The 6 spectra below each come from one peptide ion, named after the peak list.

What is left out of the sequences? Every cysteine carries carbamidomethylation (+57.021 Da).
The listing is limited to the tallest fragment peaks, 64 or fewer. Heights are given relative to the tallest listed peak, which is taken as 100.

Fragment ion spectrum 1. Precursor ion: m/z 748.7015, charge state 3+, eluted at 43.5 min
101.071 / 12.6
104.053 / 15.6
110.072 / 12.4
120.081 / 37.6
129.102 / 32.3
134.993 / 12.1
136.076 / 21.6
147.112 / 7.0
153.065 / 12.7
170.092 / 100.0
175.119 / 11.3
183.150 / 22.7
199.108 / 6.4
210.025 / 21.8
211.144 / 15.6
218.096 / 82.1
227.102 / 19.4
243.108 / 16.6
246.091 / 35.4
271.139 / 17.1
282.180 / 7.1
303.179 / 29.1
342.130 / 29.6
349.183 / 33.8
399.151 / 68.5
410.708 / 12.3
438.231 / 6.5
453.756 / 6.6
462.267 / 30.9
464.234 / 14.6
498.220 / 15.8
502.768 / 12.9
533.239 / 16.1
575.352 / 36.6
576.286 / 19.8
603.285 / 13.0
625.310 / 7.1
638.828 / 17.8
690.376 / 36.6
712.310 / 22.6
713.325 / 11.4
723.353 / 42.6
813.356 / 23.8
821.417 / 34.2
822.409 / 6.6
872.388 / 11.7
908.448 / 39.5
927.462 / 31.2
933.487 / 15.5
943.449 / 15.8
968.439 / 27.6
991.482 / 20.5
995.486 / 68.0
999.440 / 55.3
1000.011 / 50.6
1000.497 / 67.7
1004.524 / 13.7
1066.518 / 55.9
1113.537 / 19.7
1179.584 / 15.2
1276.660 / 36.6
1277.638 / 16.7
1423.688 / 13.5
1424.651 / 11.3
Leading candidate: NMPVNHQFPLASSMDLLSSR
Confidence: near certain, 99%
Other candidates: none
Modified residues: none | Elemental formula: C96H154N28O30S2 | Matched intensity: 50% | Observed mass: 2243.083 Da | Residues the ladder does not order: N1-M2, P3-F8, P9-L10
Fragment matches: 175.12 (y(1)) | 349.18 (y(3)) | 462.27 (y(4)) | 575.35 (y(5)) | 690.38 (y(6)) | 821.42 (y(7)) | 908.45 (y(8)) | 995.49 (y(9)) | 1066.52 (y(10)) | 1276.66 (y(12)) | 638.83 (y(12)^2) | 1000.01 (y(18)^2) | 246.09 (b(2)) | 968.44 (b(8)) | 625.31 (b(11)^2) | 1423.69 (b(13)) | 991.48 (y(18)-17^2) | 218.10 (a(2)) | 183.15 (PL-28 internal) | 211.14 (PL internal) | 282.18 (PLA internal) | 576.29 (PVNHQ internal) | 723.35 (PVNHQF internal) | 101.07 (Imm-Q) | 104.05 (Imm-M) | 110.07 (Imm-H) | 120.08 (Imm-F)

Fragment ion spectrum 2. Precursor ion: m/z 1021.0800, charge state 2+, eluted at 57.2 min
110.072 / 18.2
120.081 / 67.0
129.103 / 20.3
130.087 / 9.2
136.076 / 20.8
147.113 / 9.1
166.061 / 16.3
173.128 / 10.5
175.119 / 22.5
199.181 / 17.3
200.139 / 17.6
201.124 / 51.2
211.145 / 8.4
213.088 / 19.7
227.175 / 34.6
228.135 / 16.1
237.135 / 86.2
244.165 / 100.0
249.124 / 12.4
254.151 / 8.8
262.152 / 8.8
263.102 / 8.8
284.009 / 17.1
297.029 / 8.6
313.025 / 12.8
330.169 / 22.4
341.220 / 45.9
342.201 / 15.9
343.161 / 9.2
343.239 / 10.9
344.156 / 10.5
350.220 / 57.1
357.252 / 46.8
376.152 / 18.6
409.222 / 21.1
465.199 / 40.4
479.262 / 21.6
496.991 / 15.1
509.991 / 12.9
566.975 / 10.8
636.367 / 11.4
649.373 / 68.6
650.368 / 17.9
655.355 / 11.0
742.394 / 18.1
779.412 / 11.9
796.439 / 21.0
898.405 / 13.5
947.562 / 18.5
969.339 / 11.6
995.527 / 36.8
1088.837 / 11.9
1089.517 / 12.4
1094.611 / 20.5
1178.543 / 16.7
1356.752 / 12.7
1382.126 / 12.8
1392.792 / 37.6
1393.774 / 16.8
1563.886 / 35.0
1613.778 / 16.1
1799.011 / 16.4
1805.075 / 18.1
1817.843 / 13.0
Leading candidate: VHLEGIFQAVYTAGVVLPK
Confidence: near certain, 99%
Other candidates: none
Modified residues: none | Elemental formula: C97H153N23O25 | Matched intensity: 47% | Observed mass: 2040.145 Da | Residues the ladder does not order: V1-H2, G5-I6, Q8-A9, Y11-V16
Fragment matches: 147.11 (y(1)) | 244.17 (y(2)) | 357.25 (y(3)) | 947.56 (y(9)) | 1392.79 (y(13)) | 237.14 (b(2)) | 350.22 (b(3)) | 479.26 (b(4)) | 649.37 (b(6)) | 796.44 (b(7)) | 995.53 (b(9)) | 1094.61 (b(10)) | 129.10 (y(1)-18) | 130.09 (y(1)-17) | 211.15 (LP internal) | 228.14 (AGV internal) | 110.07 (Imm-H) | 120.08 (Imm-F) | 136.08 (Imm-Y)

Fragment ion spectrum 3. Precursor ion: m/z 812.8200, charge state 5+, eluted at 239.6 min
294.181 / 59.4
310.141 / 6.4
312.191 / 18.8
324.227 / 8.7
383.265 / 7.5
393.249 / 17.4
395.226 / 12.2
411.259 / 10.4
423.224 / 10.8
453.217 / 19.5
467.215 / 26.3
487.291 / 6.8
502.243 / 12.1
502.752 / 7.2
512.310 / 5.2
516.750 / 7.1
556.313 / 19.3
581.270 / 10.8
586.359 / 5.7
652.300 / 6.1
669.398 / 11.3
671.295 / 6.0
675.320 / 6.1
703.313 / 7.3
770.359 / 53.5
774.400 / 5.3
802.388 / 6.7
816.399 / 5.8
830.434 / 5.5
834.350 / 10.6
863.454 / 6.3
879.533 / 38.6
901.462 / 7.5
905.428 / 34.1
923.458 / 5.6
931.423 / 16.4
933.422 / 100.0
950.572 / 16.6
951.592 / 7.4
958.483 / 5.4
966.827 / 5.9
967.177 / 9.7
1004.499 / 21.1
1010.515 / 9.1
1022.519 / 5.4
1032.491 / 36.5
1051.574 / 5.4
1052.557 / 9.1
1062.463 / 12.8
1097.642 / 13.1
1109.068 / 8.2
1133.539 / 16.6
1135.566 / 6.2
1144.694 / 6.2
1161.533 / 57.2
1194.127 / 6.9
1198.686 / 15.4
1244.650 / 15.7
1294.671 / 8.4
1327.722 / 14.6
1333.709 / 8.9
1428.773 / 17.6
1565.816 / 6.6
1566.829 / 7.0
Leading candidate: VMDRPGNYVEPTIVTGLGHDASIAHTETFAPILYVFK with an M+1 precursor
Confidence: very likely, 90%
Other candidates: none
Modified residues: none | Elemental formula: C186H284N46O54S | Matched intensity: 72% | Observed mass: 4059.064 Da (M+1 peak) | Residues the ladder does not order: V1-R4, P5-N7, P11-V14, G16-L17, G18-H25, P31-I32, F36-K37
Fragment matches: 294.18 (y(2)) | 393.25 (y(3)) | 556.31 (y(4)) | 669.40 (y(5)) | 879.53 (y(7)) | 950.57 (y(8)) | 1097.64 (y(9)) | 1198.69 (y(10)) | 1327.72 (y(11)) | 1428.77 (y(12)) | 1109.07 (y(20)^2) | 1194.13 (y(22)^2) | 1244.65 (y(23)^2) | 502.24 (b(4)) | 770.36 (b(7)) | 933.42 (b(8)) | 467.22 (b(8)^2) | 1032.49 (b(9)) | 516.75 (b(9)^2) | 1161.53 (b(10)) | 581.27 (b(10)^2) | 905.43 (a(8)) | 1004.50 (a(9)) | 1133.54 (a(10)) | 312.19 (PTI internal) | 324.23 (PIL internal) | 411.26 (PTIV internal) | 487.29 (PILY internal) | 512.31 (PTIVT internal) | 586.36 (PILYV internal)

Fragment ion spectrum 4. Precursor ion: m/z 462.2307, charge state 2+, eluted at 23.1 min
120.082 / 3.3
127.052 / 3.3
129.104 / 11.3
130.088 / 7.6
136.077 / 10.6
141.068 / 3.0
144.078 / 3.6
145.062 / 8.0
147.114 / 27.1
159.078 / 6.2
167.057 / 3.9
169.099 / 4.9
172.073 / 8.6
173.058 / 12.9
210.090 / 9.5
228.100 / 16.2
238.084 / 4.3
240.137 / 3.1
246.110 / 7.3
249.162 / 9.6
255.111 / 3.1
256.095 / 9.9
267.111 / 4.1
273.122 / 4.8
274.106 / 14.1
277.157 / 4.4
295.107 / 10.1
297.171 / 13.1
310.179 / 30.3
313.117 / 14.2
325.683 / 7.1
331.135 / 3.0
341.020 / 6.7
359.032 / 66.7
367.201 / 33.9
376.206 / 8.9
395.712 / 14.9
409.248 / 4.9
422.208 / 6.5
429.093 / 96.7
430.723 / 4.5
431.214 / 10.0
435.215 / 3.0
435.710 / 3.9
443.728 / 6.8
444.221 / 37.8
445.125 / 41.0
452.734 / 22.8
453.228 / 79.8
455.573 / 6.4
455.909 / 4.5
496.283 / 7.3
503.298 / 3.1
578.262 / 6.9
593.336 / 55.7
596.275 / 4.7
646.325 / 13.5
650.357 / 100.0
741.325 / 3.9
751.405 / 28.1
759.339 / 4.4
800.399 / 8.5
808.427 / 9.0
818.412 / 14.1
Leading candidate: N(+0.98)GTGPSVYK
Confidence: near certain, 99%
Other candidates: none
Modified residues: deamidation on N1 | Elemental formula: C40H62N10O15 | Matched intensity: 53% | Observed mass: 922.447 Da | Residues the ladder does not order: none
Fragment matches: 147.11 (y(1)) | 310.18 (y(2)) | 409.25 (y(3)) | 496.28 (y(4)) | 593.34 (y(5)) | 297.17 (y(5)^2) | 650.36 (y(6)) | 325.68 (y(6)^2) | 751.41 (y(7)) | 376.21 (y(7)^2) | 808.43 (y(8)) | 173.06 (b(2)) | 274.11 (b(3)) | 129.10 (y(1)-18) | 130.09 (y(1)-17) | 367.20 (y(7)-18^2) | 395.71 (y(8)-18^2) | 256.10 (b(3)-18) | 313.12 (b(4)-18) | 596.28 (b(7)-18) | 759.34 (b(8)-18) | 145.06 (a(2)) | 246.11 (a(3)) | 453.23 (precursor-18^2) | 141.07 (GT-18 internal) | 159.08 (GT internal) | 136.08 (Imm-Y)

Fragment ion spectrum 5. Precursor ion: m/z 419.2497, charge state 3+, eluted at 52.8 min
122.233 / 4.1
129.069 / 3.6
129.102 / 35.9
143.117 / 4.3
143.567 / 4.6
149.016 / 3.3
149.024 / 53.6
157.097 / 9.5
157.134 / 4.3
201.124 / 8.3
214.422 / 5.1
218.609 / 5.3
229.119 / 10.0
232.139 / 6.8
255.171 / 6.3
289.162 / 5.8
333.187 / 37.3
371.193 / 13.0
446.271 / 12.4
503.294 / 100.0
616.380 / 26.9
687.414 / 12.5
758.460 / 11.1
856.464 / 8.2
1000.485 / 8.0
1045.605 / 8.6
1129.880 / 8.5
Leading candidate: GVIDLAALGITGR
Confidence: near certain, 99%
Other candidates: none
Modified residues: none | Elemental formula: C55H98N16O17 | Matched intensity: 68% | Observed mass: 1254.727 Da | Residues the ladder does not order: G1-V2, I3-L5, G12-R13
Fragment matches: 232.14 (y(2)) | 333.19 (y(3)) | 446.27 (y(4)) | 503.29 (y(5)) | 616.38 (y(6)) | 687.41 (y(7)) | 758.46 (y(8)) | 157.10 (b(2)) | 129.10 (a(2)) | 201.12 (ID-28 internal) | 229.12 (ID internal) | 371.19 (DLAA internal)

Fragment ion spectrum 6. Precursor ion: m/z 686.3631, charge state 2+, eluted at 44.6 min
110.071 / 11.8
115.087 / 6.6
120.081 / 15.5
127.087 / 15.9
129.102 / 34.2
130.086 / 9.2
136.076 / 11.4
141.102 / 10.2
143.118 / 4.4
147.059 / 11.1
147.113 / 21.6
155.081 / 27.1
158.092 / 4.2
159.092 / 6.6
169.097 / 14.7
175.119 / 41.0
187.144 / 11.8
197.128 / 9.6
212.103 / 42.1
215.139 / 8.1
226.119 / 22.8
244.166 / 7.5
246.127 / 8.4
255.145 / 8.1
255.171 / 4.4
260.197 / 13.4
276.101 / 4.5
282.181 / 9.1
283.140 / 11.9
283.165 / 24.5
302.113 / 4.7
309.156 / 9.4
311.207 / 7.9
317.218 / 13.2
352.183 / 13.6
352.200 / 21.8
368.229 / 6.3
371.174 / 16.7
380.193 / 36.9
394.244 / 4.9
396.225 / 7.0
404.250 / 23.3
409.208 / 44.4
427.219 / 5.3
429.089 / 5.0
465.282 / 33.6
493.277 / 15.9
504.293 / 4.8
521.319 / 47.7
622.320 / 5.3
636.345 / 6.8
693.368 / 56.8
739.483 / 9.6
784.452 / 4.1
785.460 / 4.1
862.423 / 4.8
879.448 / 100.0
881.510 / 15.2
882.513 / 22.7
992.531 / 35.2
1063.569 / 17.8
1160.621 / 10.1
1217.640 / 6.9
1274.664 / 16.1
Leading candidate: PGGPALWGDAFKR
Confidence: near certain, 99%
Other candidates: none
Modified residues: none | Elemental formula: C64H94N18O16 | Matched intensity: 60% | Observed mass: 1370.712 Da | Residues the ladder does not order: A10-K12
Fragment matches: 175.12 (y(1)) | 521.32 (y(4)) | 636.35 (y(5)) | 693.37 (y(6)) | 879.45 (y(7)) | 992.53 (y(8)) | 1063.57 (y(9)) | 1160.62 (y(10)) | 1217.64 (y(11)) | 1274.66 (y(12)) | 155.08 (b(2)) | 212.10 (b(3)) | 309.16 (b(4)) | 380.19 (b(5)) | 493.28 (b(6)) | 158.09 (y(1)-17) | 504.29 (y(4)-17) | 862.42 (y(7)-17) | 127.09 (a(2)) | 352.20 (a(5)) | 465.28 (a(6)) | 141.10 (PA-28 internal) | 169.10 (PA internal) | 226.12 (GPA internal) | 282.18 (PAL internal) | 283.14 (GGPA internal) | 120.08 (Imm-F) | 159.09 (Imm-W)

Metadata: The analysed material came from Homo sapiens. Digestion: trypsin. These are HCD spectra.